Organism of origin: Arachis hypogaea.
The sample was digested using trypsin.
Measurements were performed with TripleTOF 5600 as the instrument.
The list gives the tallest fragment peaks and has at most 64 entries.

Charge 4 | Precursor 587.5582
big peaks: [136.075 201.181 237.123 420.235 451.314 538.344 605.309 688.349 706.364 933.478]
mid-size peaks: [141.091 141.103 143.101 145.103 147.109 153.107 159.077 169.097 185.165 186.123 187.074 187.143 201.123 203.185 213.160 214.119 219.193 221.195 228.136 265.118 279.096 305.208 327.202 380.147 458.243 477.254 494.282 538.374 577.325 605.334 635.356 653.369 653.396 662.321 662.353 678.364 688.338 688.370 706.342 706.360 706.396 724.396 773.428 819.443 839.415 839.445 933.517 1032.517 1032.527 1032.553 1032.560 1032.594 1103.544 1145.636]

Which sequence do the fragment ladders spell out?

Precursor record: m/z 587.5582 | charge 4+ | neutral mass 2346.204 Da.

y series, read from the C-terminus, beginning at water plus a proton (19.018):
y1 451.314: +432.296 = K(+304.21)
y2 538.344: +87.030 = S
y3 653.369: +115.025 = possibly D
y4 724.396: +71.027 = A
y(n) 1103.544: +379.148 = a stretch that the mass alone does not identify
Interval from the last y ion to the full peptide (MH+): 1243.67 = a stretch that the mass alone does not identify

b series read N-terminus first; origin at a proton (1.007):
b1 420.235: +419.228 = D with the terminal +304.21
b2 477.254: +57.019 = G
b3 605.309: +128.055 = Q
b4 706.364: +101.055 = T
b5 819.443: +113.079 = L/I
b6 933.478: +114.035 = N
b7 1032.560: +99.082 = V
b8 1145.636: +113.076 = L/I

b 1145.636 plus y 1103.544 differs from the neutral mass plus two protons by 99.04 = V

The steps fix (itraq8)-DGQTLNVLV[379.148 Da]A[115.025 Da]SK(itraq8), where a mass stands for residues that they leave open. L stands for leucine or isoleucine, which have the same mass.

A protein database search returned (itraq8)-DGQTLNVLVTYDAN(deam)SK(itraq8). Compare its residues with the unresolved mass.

- TYD: calculated 379.138, observed 379.148
- N(deam): calculated 115.027, observed 115.025
Total: 2346.253 Da calculated, 2346.204 Da from the precursor.

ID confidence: very high
Fragment matches: Y immonium = 136.075 | internal-DA-CO = 159.077 | internal-VL-CO = 185.165 | internal-NV-CO = 186.123 | internal-DA = 187.074 | internal-VT = 201.123 | internal-VL = 213.160 | internal-NV = 214.119 | internal-LN = 228.136 | internal-TY-CO = 237.123 | internal-TY = 265.118 | internal-YD = 279.096 | cleaved tag = 305.208 | internal-LNV = 327.202 | internal-TYD = 380.147 | b1 = 420.235 | y1 = 451.314 | b2 = 477.254 | y2 = 538.344 | a3 = 577.325 | b3 = 605.309 | y3-H2O = 635.356 | y3 = 653.369 | a4 = 678.364 | b4-H2O = 688.349 | b4 = 706.364 | y4-H2O = 706.396 | y4 = 724.396 | b5 = 819.443 | y5 = 839.445 | b6 = 933.478 | b7 = 1032.560 | y7 = 1103.544 | b8 = 1145.636